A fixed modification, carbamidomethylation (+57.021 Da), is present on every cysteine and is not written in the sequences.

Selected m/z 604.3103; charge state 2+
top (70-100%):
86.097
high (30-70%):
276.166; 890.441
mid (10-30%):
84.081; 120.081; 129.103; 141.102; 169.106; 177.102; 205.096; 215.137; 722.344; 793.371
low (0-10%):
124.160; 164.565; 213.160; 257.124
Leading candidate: GFIPASMLDTR 0.90
Modifications: none; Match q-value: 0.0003; Species: Streptococcus pneumoniae; Order not fixed by the main ion series: G1-F2, P4-A5, S6-D9, T10-R11
Peak labels: y2 (276.166), y6 (722.344), y8 (890.441), b2 (205.096), a2 (177.102), L/I immonium (86.097), F immonium (120.081)

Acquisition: The biological source of the sample is Streptococcus pneumoniae TIGR4. Conditions of this sample: strain: TIGR4; material: purified 70S ribosome; extract: in-gel trypsin digest, three gel slices. Peptides were produced with trypsin as the protease. Acquisition was done on Q Exactive HF.